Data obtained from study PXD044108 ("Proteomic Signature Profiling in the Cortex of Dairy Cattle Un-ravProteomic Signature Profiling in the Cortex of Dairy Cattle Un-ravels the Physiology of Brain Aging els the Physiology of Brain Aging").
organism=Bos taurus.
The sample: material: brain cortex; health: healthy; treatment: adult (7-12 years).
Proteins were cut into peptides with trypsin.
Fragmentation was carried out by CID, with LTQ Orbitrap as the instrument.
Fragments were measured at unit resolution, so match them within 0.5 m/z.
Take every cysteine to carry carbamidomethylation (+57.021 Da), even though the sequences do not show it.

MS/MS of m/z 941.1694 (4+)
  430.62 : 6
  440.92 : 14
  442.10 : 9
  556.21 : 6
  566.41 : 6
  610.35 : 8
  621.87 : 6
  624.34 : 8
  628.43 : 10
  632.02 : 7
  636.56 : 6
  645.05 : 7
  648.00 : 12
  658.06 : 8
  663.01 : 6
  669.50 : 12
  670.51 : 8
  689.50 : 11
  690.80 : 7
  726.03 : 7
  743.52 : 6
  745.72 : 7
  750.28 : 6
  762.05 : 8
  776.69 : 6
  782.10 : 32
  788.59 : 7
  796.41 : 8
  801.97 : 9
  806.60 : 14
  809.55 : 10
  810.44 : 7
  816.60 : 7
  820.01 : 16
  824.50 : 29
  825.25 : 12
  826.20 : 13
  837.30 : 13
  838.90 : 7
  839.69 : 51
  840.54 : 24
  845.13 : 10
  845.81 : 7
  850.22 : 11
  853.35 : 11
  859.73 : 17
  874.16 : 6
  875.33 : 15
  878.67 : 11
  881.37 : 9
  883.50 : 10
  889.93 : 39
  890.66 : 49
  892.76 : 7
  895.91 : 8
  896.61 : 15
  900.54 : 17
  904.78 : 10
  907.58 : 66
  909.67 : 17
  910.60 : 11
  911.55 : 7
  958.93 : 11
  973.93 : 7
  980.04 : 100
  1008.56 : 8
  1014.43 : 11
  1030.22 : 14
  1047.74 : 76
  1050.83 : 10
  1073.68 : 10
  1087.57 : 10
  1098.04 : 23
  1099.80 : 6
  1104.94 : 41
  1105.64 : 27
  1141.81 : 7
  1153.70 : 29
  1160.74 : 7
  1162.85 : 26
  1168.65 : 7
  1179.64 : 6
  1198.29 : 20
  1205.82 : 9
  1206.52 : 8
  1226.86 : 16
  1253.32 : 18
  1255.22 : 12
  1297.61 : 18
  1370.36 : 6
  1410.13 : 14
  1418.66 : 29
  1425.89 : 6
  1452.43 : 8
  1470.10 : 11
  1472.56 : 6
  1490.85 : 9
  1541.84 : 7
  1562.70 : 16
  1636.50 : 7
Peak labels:
624.34 b7
689.50 y5
782.10 y13^2
824.50 b9
837.30 y22^3
839.69 y14^2
875.33 y7
889.93 y15^2
907.58 b10-18
980.04 y26^3
1047.74 y17^2
1087.57 y9-17
1104.94 y18^2
1153.70 b33^3 or y19-18^2
1162.85 y19^2
1198.29 y20^2
1226.86 y21^2
1255.22 y22^2
1370.36 y24^2
1418.66 y25^2
1562.70 y13
Candidate: ASAGHTVSITPDDGGADDWETDPDFVNDVSEKEQR picked at isotope +1 - 70%; alternatively ASAGHTVSITPDDGGADDWETDPDFVN(deam)DVSEKEQR - 5%; alternatively something unlisted - 25%
Observed mass: 3760.648 Da (M+1 peak)